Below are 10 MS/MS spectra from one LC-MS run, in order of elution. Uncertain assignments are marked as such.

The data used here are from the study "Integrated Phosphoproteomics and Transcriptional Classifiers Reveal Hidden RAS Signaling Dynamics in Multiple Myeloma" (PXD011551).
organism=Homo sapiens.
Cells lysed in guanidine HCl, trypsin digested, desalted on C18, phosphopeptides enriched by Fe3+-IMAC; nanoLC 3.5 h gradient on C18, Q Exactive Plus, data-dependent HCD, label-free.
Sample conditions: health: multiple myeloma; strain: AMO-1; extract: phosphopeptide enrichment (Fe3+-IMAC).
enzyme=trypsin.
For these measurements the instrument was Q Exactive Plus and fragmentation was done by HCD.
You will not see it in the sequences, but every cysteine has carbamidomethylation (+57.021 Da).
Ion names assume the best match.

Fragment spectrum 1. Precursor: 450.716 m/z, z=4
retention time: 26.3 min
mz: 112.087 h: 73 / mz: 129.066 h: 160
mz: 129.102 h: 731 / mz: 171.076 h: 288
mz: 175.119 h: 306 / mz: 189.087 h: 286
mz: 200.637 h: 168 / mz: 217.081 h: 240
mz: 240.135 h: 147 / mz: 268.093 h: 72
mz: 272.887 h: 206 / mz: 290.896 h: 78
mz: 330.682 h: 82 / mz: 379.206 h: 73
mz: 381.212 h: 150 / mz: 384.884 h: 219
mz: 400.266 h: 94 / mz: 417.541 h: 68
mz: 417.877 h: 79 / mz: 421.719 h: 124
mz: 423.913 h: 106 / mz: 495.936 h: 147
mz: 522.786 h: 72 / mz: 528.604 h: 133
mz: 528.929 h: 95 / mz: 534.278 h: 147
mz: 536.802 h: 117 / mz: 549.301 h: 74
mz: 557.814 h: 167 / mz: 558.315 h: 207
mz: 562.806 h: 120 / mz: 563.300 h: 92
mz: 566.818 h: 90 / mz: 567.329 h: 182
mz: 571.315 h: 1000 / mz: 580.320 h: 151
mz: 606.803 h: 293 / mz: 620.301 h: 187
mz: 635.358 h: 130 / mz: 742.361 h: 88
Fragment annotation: 175.119 is y1, 400.266 is y3, 200.637 is y3^2, 620.301 is y10^2, 217.081 is b2, 522.786 is y9-H3PO4^2, 571.315 is y10-H3PO4^2, 635.358 is y11-H3PO4^2, 189.087 is a2, 112.087 is imm. R-NH3
Peptide call: TDSEKPFRGSQS(ph)PKR
Match probability: 75%
Next best: TDSEKPFRGS(ph)QSPKR, probability 15%
Organism: Homo sapiens

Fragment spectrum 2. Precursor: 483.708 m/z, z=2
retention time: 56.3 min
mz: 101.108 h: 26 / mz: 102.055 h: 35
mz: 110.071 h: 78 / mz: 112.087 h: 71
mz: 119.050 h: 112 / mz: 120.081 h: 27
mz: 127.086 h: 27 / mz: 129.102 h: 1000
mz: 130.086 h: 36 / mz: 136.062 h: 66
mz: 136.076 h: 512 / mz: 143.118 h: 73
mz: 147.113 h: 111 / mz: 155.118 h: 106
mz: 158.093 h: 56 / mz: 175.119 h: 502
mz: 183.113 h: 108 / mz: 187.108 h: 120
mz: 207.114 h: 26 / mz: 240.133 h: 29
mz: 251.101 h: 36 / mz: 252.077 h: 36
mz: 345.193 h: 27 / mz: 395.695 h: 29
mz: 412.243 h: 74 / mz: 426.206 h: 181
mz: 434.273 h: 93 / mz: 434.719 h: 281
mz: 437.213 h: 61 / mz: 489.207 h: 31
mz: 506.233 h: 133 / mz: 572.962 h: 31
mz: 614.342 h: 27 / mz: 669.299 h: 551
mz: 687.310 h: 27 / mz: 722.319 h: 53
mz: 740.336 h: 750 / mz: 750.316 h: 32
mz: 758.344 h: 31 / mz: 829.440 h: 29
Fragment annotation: 175.119 is y1, 437.213 is y3, 158.093 is y1-NH3, 506.233 is y4-H3PO4, 669.299 is y5-H3PO4, 740.336 is y6-H3PO4, 183.113 is b2-NH3, 345.193 is b3-H2O, 101.108 is a1, 434.719 is precursor-H3PO4^2, 112.087 is imm. R-NH3, 120.081 is imm. F, 136.076 is imm. Y
Peptide call: KAYS(ph)FDR
Match probability: 90%
Next best: n/a
Calculated mass: 965.4008 Da; Share of listed intensity explained: 55%; Backbone bonds with an ion: 2 of 6; Organism: Homo sapiens

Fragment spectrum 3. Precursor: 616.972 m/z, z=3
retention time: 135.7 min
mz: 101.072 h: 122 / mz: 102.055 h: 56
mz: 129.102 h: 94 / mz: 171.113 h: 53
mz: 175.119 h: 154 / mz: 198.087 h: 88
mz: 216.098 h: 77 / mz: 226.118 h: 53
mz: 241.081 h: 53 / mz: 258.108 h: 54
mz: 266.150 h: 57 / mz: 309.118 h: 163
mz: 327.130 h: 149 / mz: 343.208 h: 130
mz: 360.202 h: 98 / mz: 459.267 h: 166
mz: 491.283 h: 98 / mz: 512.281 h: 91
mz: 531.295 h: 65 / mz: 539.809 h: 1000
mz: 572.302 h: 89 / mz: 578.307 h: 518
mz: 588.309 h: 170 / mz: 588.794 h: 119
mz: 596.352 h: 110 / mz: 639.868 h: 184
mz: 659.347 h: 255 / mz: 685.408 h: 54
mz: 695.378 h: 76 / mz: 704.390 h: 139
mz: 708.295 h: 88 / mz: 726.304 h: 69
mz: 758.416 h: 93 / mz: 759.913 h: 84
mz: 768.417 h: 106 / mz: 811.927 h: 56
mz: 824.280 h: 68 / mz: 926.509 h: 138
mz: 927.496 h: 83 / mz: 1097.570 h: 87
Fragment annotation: 175.119 is y1, 685.408 is y6, 343.208 is y6^2, 588.794 is y11^2, 216.098 is b2, 491.283 is y10-H3PO4^2, 539.809 is y11-H3PO4^2, 596.352 is y12-H3PO4^2, 639.868 is y13-H3PO4^2, 704.390 is y14-H3PO4^2, 768.417 is y15-H3PO4^2, 811.927 is y16-H3PO4^2, 198.087 is b2-H2O, 327.130 is b3-NH3, 101.072 is a1, 171.113 is int(AV), 226.118 is int(PGA), 258.108 is int(QE), 102.055 is imm. E
Peptide call: QSQESLPGAVS(ph)PLSGRR
Match probability: 98%
Next best: n/a
Calculated mass: 1847.8891 Da; Share of listed intensity explained: 52%; Backbone bonds with an ion: 4 of 16; Organism: Homo sapiens

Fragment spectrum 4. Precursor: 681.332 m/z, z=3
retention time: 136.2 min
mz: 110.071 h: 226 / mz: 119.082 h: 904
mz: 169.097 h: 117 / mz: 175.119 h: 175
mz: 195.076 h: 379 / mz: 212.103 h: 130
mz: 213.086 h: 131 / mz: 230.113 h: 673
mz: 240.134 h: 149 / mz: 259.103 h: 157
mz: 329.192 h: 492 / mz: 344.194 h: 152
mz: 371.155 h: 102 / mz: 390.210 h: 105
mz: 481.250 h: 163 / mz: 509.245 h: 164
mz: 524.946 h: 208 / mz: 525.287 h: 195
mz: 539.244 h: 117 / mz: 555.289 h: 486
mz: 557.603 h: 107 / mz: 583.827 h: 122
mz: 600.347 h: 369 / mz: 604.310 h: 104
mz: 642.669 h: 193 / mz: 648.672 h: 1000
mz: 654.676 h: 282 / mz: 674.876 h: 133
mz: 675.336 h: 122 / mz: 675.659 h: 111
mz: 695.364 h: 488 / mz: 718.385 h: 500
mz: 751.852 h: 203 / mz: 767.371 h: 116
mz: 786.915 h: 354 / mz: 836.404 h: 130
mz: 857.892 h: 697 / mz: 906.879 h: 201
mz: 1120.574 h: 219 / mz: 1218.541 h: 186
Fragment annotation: 175.119 is y1, 329.192 is y3, 555.289 is y5, 767.371 is y14^2, 259.103 is b4, 509.245 is b6, 604.310 is b13^2, 718.385 is y14-H3PO4^2, 786.915 is y15-H3PO4^2, 695.364 is b15-H3PO4^2, 481.250 is a6, 648.672 is precursor-H3PO4^3, 675.659 is precursor-NH3^3, 110.071 is imm. H
Peptide call: SGGGLHSVAEGVRLS(ph)PEPGR
Match probability: 90%
Next best: n/a
Calculated mass: 2040.9742 Da; Share of listed intensity explained: 42%; Backbone bonds with an ion: 6 of 19; Organism: Homo sapiens

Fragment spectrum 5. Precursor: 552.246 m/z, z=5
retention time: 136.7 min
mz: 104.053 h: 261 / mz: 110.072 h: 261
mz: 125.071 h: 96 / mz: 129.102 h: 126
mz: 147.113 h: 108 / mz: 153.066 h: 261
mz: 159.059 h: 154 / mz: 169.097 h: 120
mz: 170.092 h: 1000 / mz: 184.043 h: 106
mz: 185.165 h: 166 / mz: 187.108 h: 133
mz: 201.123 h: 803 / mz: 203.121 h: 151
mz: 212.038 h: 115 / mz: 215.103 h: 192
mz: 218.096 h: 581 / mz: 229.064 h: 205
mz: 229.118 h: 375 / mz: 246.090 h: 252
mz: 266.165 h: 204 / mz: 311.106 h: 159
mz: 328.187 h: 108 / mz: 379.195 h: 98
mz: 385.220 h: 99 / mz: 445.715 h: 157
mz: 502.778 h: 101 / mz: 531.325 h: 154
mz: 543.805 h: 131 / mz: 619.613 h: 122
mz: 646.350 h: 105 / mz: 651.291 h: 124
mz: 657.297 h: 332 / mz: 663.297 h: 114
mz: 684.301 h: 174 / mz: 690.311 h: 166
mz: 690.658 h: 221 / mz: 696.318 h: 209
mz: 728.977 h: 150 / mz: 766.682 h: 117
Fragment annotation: 147.113 is y1, 531.325 is y4, 266.165 is y4^2, 646.350 is y5, 445.715 is y7^2, 728.977 is y18^3, 766.682 is y19^3, 246.090 is b2, 129.102 is y1-H2O, 379.195 is y6-H2O^2, 229.064 is b2-NH3, 218.096 is a2, 328.187 is int(VDL), 385.220 is int(DRL), 104.053 is imm. M, 110.072 is imm. H
Peptide call: NMVDLVNTHHLHS(ph)SSDDEDDRLK
Match probability: 30%
Next best: NMVDLVNTHHLHSS(ph)SDDEDDRLK, probability 25%; NMVDLVNTHHLHSSS(ph)DDEDDRLK, probability 20%; NMVDLVNT(ph)HHLHSSSDDEDDRLK, probability 10%
Organism: Homo sapiens

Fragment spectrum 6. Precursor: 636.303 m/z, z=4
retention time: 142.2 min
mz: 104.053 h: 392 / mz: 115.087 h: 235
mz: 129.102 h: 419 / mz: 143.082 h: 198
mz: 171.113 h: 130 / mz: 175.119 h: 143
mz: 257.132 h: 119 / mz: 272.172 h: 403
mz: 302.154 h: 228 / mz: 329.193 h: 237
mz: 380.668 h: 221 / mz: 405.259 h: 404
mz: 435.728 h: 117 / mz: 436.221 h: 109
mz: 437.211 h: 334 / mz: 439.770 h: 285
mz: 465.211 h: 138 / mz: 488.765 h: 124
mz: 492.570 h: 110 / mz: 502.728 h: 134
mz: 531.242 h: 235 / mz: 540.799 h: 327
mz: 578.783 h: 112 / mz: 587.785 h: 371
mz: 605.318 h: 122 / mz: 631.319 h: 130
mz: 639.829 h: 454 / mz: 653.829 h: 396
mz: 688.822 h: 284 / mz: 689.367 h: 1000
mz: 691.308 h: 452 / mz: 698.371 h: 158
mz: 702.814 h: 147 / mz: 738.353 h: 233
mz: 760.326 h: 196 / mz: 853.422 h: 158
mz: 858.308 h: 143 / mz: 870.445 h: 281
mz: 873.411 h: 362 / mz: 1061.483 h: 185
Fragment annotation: 175.119 is y1, 329.193 is y3, 405.259 is y7^2, 143.082 is b2, 870.445 is b8, 435.728 is b8^2, 439.770 is y8-H3PO4^2, 540.799 is y10-H3PO4^2, 605.318 is y11-H3PO4^2, 688.822 is y12-H3PO4^2, 738.353 is y13-H3PO4^2, 853.422 is b8-NH3, 115.087 is a2
Peptide call: AALKEWNGVVS(ph)ESDS(ph)PVKRPGR
Match probability: 98%
Next best: n/a
Calculated mass: 2541.1778 Da; Share of listed intensity explained: 30%; Backbone bonds with an ion: 5 of 21; Organism: Homo sapiens

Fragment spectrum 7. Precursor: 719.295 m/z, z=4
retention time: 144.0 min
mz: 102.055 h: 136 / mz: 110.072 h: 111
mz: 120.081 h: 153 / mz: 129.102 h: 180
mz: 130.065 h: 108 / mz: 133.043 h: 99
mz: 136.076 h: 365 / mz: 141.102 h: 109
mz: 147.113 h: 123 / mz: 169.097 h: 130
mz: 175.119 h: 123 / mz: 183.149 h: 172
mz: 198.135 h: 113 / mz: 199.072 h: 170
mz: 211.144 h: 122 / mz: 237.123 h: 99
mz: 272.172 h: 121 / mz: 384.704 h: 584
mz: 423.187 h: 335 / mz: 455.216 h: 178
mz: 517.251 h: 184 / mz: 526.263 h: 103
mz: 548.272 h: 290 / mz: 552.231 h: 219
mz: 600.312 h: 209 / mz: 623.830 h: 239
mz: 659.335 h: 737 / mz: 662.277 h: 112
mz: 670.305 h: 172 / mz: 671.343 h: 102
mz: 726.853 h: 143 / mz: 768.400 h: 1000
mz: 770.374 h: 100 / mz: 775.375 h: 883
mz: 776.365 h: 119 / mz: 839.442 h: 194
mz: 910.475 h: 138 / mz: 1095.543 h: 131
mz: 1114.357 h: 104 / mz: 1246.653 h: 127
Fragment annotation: 147.113 is y1, 1095.543 is y9, 548.272 is y9^2, 670.305 is y11^2, 726.853 is y12^2, 775.375 is y13^2, 517.251 is y13^3, 129.102 is y1-H2O, 1114.357 is b10-H3PO4, 237.123 is a2, 455.216 is int(PLED), 102.055 is imm. E, 110.072 is imm. H, 133.043 is imm. C(cam), 136.076 is imm. Y
Peptide call: TYS(ph)DTDSCSDIPLEDPDRPVHCSK
Match probability: 25%
Next best: T(ph)YSDTDSCSDIPLEDPDRPVHCSK, probability 20%; TYSDTDS(ph)CSDIPLEDPDRPVHCSK, probability 15%; TYSDTDSCS(ph)DIPLEDPDRPVHCSK, probability 15%

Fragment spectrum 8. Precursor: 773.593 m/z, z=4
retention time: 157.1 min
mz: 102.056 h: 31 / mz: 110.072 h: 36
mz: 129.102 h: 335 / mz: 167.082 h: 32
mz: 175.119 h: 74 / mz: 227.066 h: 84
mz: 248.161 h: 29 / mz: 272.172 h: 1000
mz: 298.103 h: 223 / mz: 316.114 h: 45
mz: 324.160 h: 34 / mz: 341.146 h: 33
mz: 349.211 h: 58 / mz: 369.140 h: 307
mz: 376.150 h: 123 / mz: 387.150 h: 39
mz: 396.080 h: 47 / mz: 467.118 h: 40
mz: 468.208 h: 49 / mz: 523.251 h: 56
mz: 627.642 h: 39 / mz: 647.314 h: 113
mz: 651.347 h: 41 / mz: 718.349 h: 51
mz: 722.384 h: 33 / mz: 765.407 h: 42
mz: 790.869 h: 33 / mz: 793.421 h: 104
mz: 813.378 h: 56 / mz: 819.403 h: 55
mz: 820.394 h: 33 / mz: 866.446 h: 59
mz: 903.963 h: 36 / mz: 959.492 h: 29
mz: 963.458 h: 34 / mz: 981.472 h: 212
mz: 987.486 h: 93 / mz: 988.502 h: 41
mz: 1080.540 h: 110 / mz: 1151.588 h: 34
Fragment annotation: 175.119 is y1, 272.172 is y2, 647.314 is y5, 324.160 is y5^2, 718.349 is y6, 819.403 is y7, 987.486 is y9, 722.384 is b8, 793.421 is b9, 959.492 is b11-H3PO4, 376.150 is int(PYD), 523.251 is int(PGPAEA), 102.056 is imm. E
Peptide call: AAKPGPAEAPS(ph)PTASPSGDAS(ph)PPATAPYDPR
Match probability: 40%
Next best: AAKPGPAEAPSPTAS(ph)PSGDAS(ph)PPATAPYDPR, probability 30%

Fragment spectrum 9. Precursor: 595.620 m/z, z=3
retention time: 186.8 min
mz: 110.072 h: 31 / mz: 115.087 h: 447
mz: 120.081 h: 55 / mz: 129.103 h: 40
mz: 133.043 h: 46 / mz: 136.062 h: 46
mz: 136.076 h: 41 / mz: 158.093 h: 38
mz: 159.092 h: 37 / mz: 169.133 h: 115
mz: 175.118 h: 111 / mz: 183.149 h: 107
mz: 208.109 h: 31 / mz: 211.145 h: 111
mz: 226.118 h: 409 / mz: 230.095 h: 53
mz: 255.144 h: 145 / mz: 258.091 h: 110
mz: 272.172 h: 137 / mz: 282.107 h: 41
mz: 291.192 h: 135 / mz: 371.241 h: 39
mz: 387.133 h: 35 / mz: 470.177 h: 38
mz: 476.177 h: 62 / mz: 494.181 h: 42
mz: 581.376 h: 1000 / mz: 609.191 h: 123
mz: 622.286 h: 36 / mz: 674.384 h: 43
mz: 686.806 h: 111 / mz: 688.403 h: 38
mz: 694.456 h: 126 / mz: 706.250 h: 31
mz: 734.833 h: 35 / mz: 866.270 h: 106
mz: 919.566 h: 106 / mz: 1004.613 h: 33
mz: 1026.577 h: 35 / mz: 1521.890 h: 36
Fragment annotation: 175.118 is y1, 272.172 is y2, 371.241 is y3, 581.376 is y5, 291.192 is y5^2, 694.456 is y6, 919.566 is y8, 609.191 is b5, 706.250 is b6, 866.270 is b7, 158.093 is y1-NH3, 255.144 is y2-NH3, 183.149 is int(LP-CO), 211.145 is int(LP), 226.118 is int(PQ), 230.095 is int(PC-CO), 258.091 is int(PC), 133.043 is imm. C(cam)
Peptide call: QTS(ph)PDPCPQLPLVPR
Match probability: 75%
Next best: QT(ph)SPDPCPQLPLVPR, probability 25%
Organism: Homo sapiens

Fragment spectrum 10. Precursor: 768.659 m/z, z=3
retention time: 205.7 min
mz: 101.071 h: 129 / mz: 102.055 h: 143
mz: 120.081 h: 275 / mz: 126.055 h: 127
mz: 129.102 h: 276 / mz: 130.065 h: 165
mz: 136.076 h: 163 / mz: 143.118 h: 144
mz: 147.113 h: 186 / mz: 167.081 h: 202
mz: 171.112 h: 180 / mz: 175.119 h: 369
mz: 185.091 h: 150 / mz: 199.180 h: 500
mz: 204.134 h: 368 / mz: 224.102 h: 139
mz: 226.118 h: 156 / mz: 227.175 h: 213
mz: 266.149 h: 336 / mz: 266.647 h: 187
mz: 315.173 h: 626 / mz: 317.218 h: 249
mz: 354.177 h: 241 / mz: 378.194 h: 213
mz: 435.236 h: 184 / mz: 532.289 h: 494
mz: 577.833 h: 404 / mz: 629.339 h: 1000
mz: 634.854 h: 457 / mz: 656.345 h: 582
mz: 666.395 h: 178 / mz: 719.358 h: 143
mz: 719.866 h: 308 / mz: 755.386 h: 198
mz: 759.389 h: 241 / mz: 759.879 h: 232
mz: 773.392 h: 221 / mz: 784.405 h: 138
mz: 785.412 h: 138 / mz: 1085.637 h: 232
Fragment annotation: 175.119 is y1, 435.236 is y3, 532.289 is y4, 266.647 is y4^2, 629.339 is y5, 315.173 is y5^2, 227.175 is b2, 755.386 is y7-H3PO4, 378.194 is y7-H3PO4^2, 199.180 is a2, 102.055 is imm. E, 136.076 is imm. Y
Peptide call: LLPSVWSES(ph)EDGAGS(ph)PPPYR
Match probability: 35%
Next best: LLPSVWS(ph)ESEDGAGS(ph)PPPYR, probability 20%; LLPS(ph)VWSESEDGAGS(ph)PPPYR, probability 15%; LLPS(ph)VWSES(ph)EDGAGSPPPYR, probability 5%